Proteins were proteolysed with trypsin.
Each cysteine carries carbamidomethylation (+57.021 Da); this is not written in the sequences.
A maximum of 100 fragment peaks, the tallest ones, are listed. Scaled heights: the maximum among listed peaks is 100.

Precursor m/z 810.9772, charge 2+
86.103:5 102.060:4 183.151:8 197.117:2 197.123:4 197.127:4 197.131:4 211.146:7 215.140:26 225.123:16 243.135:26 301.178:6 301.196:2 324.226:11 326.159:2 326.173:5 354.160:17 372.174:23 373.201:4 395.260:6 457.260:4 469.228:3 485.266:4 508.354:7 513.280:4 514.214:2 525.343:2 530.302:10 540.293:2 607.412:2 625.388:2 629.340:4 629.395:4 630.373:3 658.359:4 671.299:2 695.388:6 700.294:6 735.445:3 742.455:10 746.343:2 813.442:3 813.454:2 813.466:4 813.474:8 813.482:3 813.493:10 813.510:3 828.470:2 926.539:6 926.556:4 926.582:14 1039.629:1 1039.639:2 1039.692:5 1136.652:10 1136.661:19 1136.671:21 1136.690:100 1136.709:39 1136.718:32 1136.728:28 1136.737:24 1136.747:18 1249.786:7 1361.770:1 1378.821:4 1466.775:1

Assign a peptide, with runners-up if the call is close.
1. ELEIPIIALVQLNR | confident, 99%

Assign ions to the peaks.
1136.718  y10
243.135  b2
215.140  a2
372.174  b3
354.160  b3-18
225.123  b2-18
926.582  y8
324.226  int. IPI
742.455  y6
813.493  y7
530.302  y4
1249.786  y11
695.388  b6
1378.821  y12
485.266  b4
513.280  y4-17
607.412  int. PIIALV